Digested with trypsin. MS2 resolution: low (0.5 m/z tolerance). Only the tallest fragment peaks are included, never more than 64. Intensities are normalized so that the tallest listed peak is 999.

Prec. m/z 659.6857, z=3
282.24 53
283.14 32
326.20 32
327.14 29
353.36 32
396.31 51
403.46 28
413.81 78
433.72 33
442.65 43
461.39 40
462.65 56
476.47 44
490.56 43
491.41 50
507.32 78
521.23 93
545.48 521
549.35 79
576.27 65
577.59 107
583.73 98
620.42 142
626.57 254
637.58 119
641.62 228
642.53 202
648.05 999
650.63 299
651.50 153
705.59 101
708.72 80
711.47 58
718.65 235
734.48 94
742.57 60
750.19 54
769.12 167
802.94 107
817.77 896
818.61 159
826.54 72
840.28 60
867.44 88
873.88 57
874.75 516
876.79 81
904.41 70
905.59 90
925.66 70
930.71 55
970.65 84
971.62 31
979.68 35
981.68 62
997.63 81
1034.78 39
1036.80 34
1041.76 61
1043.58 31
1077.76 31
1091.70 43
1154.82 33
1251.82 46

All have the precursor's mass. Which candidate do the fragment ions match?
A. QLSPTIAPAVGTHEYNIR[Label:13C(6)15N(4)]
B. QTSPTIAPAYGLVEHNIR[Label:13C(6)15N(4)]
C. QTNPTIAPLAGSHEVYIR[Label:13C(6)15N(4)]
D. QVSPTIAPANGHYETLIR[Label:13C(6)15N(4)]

Candidate C, QTNPTIAPLAGSHEVYIR[Label:13C(6)15N(4)]. A count of matched b and y ions gives 4 for A, 5 for B, 15 for C and 5 for D.

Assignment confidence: secure, 99%
Explained peaks:
326.20	b3-H2O
413.81	y6²⁺
461.39	y3
521.23	y9²⁺
545.48	y15³⁺
576.27	b12²⁺
577.59	y10²⁺ or y16-H2O³⁺
583.73	y16³⁺
626.57	y11²⁺
718.65	y13²⁺
769.12	y14²⁺
817.77	y15²⁺
826.54	y6
874.75	y16²⁺
970.65	y8
971.62	y8+i
1251.82	y11